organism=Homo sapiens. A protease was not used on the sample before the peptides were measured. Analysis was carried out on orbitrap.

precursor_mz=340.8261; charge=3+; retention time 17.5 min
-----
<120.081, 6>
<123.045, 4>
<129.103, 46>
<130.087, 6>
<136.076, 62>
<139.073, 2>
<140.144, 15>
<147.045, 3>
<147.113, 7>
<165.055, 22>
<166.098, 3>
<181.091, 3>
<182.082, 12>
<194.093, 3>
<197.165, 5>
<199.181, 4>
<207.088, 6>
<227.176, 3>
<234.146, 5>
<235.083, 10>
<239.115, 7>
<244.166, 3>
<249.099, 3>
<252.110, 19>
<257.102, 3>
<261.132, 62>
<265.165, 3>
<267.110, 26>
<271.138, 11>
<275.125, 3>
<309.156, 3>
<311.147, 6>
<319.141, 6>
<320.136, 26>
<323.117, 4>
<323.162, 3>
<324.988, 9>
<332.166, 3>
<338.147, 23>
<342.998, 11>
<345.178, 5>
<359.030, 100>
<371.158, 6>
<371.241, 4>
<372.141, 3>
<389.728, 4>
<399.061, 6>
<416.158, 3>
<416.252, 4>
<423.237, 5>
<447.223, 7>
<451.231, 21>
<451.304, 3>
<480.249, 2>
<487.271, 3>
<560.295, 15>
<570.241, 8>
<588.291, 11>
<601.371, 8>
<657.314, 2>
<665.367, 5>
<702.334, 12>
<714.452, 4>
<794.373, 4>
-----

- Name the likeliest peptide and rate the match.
  HEALHNHY 99%

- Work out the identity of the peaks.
  immonium Y (136.076), b2 (267.110), b3-H2O (320.136), b3 (338.147), b4 (451.231), a5 (560.295), b6 (702.334), y1 (182.082), b5 (588.291), y4 (570.241), a2 (239.115), y2 (319.141), a4 (423.237), y3-NH3 (416.158), b2-H2O (249.099)

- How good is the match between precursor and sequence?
  Theoretical m/z = 340.8264, thus error = -0.8 ppm.

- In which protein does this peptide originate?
  Immunoglobulin gamma-1 heavy chain (P0DOX5), residues 431 to 438; it is shared, with other genes numbering 3.

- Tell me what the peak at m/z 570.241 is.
  At m/z 570.241 the ion is y4, which denotes the last 4 residues (HNHY), charge 1+.